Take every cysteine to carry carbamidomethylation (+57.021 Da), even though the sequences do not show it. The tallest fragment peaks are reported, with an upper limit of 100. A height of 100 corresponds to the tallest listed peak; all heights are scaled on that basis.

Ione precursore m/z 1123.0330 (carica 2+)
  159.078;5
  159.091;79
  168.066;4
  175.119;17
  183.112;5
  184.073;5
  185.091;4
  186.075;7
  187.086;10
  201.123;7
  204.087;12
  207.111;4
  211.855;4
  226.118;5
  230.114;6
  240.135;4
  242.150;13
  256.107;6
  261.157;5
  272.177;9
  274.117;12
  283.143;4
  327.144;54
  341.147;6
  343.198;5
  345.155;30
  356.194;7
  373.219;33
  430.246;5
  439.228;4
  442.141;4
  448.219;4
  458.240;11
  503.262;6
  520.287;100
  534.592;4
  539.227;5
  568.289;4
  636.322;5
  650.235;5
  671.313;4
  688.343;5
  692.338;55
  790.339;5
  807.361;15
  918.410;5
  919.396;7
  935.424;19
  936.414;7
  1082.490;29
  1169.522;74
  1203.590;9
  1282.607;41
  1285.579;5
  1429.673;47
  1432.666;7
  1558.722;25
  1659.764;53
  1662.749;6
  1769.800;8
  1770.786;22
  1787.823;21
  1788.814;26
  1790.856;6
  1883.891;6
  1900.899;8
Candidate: ASWLQTEFLSFQDGDFPTR, 99%
Molecular formula: C103H145N25O32; Share of listed intensity explained: 83%; Bonds covered: 15 of 18; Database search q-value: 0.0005; Measured neutral mass: 2244.051 Da; Peptide ends: one end was not made by the enzyme; Order taken from the database: A1-S2, G14-D15, P17-T18
Fragment matches: {"b2": 159.078, "imm W": 159.091, "y1": 175.119, "internal LS-H2O": 183.112, "internal LS": 201.123, "internal QT": 230.114, "internal LQ": 242.150, "internal SW-H2O": 256.107, "internal FL": 261.157, "internal SW": 274.117, "b3-H2O": 327.144, "internal LQT": 343.198, "b3": 345.155, "y3-NH3": 356.194, "y3": 373.219, "a4": 430.246, "b4": 458.240, "y4-NH3": 503.262, "y4": 520.287, "b5-H2O": 568.289, "y6": 692.338, "y7-NH3": 790.339, "y7": 807.361, "y8": 935.424, "y9": 1082.490, "y10": 1169.522, "y11": 1282.607, "y12": 1429.673, "y13": 1558.722, "y14": 1659.764, "y15-H2O": 1769.800, "y15-NH3": 1770.786, "y15": 1787.823, "y15 isotope": 1788.814, "y16-NH3": 1883.891, "y16": 1900.899}

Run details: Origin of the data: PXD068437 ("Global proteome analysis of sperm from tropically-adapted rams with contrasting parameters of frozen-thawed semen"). Sample origin: Ovis aries. Conditions of this sample: strain: hair sheep. Digestion protease: trypsin. The instrument used was Q Exactive Plus.